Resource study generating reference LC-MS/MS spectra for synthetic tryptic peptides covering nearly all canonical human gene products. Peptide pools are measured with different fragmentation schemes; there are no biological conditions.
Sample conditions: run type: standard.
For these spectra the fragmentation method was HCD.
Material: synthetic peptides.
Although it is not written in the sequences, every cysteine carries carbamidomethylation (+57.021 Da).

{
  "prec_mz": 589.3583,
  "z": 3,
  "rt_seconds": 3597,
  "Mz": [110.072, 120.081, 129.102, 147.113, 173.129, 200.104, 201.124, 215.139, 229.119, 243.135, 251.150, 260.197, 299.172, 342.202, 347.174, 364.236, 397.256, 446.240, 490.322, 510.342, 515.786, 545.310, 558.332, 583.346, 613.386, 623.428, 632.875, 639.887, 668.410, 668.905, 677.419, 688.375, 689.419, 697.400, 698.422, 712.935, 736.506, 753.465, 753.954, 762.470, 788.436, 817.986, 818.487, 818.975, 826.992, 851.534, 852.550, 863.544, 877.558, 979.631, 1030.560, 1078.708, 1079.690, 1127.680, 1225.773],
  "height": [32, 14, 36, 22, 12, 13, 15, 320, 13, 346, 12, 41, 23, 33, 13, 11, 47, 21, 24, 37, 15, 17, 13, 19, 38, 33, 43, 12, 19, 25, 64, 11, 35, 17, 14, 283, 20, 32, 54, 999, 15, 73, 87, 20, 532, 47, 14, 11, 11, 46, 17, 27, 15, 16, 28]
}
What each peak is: y1 +K at 147.113, y2 +L at 260.197, y3 +H at 397.256, y4 +L at 510.342, y5 +L at 623.428, y6 +L at 736.506, y7 +D at 851.534, y8 +K at 979.631, y8²⁺ at 490.322, y9 +V at 1078.708, y10 +F at 1225.773, y10²⁺ at 613.386, y11²⁺ +Q at 677.419, y12²⁺ +A at 712.935, y13²⁺ +V at 762.470, y14²⁺ +E at 826.992, b2 +IE at 243.135, b3 +V at 342.202, b6 +AQF at 688.375, b9 +VKD at 1030.560, b9²⁺ at 515.786, y1-H2O at 129.102, y11-H2O²⁺ at 668.410, y11-NH3²⁺ at 668.905, y13-H2O²⁺ at 753.465, y13-NH3²⁺ at 753.954, y14-H2O²⁺ at 817.986, y14-NH3²⁺ at 818.487, a2 at 215.139, parent-H2O³⁺ at 583.346, int. AQ at 200.104, int. EV-CO at 201.124, int. EV at 229.119, int. LH at 251.150, int. VAQ at 299.172, int. AQF at 347.174, int. LLH at 364.236, int. VAQF at 446.240, immonium H at 110.072, immonium F at 120.081
Proposed sequence: IEVAQFVKDLLLHLK
Certainty: firm, 99%
Modified residues: none | Calculated mass: 1765.0502 Da | Measured neutral mass: 1765.053 Da | Residues whose order the peaks leave open: none